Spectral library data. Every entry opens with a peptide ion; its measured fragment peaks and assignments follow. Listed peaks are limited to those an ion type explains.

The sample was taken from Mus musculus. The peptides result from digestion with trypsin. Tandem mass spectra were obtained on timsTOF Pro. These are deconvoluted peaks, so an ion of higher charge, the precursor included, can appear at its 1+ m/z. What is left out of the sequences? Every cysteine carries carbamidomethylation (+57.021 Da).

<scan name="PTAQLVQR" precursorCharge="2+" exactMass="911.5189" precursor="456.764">
<peak_list>
  <Peak m_z="313.185" ab="28" annotation="internal AQL"/>
  <Peak m_z="398.201" ab="20" annotation="b(4)"/>
  <Peak m_z="402.244" ab="82" annotation="y(3)"/>
  <Peak m_z="483.291" ab="34" annotation="a(5)"/>
  <Peak m_z="511.286" ab="29" annotation="b(5)"/>
  <Peak m_z="515.329" ab="181" annotation="y(4)"/>
  <Peak m_z="610.354" ab="17" annotation="b(6)"/>
  <Peak m_z="626.364" ab="39" annotation="y(5)-17"/>
  <Peak m_z="643.389" ab="347" annotation="y(5)"/>
  <Peak m_z="697.402" ab="76" annotation="y(6)-17"/>
  <Peak m_z="714.425" ab="823" annotation="y(6)"/>
  <Peak m_z="797.460" ab="30" annotation="y(7)-18"/>
  <Peak m_z="815.472" ab="999" annotation="y(7)"/>
  <Peak m_z="912.520" ab="79" annotation="precursor"/>
</peak_list>
</scan>
ID confidence: 0.99